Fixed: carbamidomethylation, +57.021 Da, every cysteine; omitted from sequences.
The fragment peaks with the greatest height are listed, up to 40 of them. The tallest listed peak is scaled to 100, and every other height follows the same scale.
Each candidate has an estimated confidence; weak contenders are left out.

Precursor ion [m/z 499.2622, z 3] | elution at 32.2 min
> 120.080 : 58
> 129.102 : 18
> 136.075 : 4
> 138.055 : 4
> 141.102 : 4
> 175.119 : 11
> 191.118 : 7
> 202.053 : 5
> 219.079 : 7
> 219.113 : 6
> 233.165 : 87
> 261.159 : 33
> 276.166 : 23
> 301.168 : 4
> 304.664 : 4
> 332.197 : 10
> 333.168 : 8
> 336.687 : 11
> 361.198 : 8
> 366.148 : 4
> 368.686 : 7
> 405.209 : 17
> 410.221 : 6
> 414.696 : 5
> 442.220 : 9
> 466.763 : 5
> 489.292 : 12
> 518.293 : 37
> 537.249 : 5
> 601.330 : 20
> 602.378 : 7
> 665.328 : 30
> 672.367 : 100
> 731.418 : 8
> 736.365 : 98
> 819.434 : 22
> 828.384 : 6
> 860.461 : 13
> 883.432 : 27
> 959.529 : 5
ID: M[Oxidation]KNFVEELKWR
How sure: high, 99%
PTMs: oxidation on M1; Monoisotopic mass: 1494.7653 Da; Intensity explained: 17%; Bonds covered: 7 of 10; Source protein: Tyrosine--tRNA ligase (tyrS, A0A2D3LHY2); Position in protein: 1-11; Precursor neutral mass: 1494.765 Da; Residues whose order the peaks leave open: M1-F4
Peak annotations: 120.08 (Imm-F) | 175.12 (y1) | 361.20 (y2) | 489.29 (y3) | 537.25 (b4) | 602.38 (y4) | 731.42 (y5) | 860.46 (y6) | 959.53 (y7)

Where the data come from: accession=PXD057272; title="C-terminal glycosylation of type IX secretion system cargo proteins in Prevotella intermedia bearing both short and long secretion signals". The analysed material came from Prevotella intermedia ATCC 25611 = DSM 20706. Conditions of this sample: strain: ATCC 25611; medium: brain-heart infusion and tryptic soy broth with hemin, vitamin K and cysteine; time: 24 h growth. The digestion used trypsin. Analysis was carried out on Orbitrap Fusion Lumos.